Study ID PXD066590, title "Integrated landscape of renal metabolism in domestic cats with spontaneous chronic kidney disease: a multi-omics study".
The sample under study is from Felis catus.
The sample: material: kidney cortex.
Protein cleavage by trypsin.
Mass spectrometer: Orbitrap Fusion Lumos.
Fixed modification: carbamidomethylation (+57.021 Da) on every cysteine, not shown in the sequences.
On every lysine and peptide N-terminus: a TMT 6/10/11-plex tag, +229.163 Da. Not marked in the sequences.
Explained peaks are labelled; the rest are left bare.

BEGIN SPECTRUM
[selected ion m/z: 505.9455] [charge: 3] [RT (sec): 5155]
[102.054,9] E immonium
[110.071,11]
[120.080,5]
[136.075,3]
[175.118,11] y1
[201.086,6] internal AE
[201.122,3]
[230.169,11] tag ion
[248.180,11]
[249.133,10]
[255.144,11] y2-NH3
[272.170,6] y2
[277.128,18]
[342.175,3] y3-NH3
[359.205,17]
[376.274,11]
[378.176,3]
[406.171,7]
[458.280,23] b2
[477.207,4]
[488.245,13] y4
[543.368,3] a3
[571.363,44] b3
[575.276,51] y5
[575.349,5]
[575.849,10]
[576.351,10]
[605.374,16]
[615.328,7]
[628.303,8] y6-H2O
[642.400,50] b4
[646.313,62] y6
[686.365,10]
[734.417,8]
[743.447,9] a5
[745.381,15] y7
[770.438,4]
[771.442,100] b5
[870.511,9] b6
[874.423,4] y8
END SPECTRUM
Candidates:
- EVLAEVASESPR (0.99)
Formula: C62[13C]4H111N16[15N]O23
Monoisotopic mass: 1514.8143 Da
Precursor mass error: +0.2 ppm
Backbone bonds with an ion: 9 of 11
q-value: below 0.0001
Organism: Felis catus
Order not fixed by the main ion series: E1-V2, E9-S10